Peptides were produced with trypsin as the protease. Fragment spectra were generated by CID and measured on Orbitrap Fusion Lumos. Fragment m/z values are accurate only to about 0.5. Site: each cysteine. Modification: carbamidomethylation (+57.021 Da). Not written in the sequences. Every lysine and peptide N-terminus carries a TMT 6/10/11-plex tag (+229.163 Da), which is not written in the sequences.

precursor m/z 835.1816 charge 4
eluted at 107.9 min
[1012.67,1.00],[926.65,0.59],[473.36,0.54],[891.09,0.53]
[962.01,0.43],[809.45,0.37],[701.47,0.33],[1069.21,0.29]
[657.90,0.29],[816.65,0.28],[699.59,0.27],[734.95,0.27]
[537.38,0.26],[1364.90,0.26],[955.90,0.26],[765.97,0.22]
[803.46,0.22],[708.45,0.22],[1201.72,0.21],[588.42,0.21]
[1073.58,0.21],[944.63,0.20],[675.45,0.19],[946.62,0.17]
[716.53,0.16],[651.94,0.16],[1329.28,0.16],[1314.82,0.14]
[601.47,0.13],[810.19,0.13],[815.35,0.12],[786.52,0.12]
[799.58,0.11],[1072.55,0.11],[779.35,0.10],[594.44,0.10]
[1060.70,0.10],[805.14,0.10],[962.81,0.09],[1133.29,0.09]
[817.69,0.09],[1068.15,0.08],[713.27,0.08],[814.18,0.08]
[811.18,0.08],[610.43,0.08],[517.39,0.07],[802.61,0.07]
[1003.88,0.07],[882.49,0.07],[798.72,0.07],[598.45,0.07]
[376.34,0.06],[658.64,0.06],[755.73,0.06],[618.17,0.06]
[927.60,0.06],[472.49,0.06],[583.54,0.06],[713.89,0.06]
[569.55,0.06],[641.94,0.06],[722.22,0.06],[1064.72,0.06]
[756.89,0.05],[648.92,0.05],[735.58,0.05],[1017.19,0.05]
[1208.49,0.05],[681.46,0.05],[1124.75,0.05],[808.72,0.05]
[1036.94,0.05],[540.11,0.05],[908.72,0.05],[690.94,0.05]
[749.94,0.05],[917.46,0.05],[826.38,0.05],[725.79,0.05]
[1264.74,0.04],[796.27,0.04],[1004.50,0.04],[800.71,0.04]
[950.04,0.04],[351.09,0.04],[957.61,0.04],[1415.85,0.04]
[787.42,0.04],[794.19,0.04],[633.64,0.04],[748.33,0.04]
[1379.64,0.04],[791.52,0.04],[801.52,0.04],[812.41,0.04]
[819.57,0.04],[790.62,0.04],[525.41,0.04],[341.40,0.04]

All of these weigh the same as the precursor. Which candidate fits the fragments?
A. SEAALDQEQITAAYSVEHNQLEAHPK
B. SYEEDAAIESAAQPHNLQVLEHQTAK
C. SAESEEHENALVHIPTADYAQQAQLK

A. Ion types: b and y; matched: 41 for A, 6 for B and 14 for C.

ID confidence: high, 99%
Peak assignments: y16++ (1012.67), y14++ (926.65), y2 (473.36), y13++ (891.09), y15++ (962.01), y12++ (809.45), b5 (701.47), y17++ (1069.21), b10++ (657.90), b6 (816.65), b8++ (537.38), b23++ (1364.90), b24+++ (955.90), y11++ (765.97), b9 (1201.72), b4 (588.42), b8 (1073.58), b7 (944.63), y16+++ (675.45), y10++ (716.53), y9++ (651.94), b22++ (1329.28), b10 (1314.82), b9++ (601.47), b13++ (779.35), y13+++ (594.44), y18++ (1133.29), b6 M+1 (817.69), y17+++ (713.27), y3 (610.43), b3 (517.39), y1 (376.34), y4 (681.46), b21++ (1264.74), b11 (1415.85)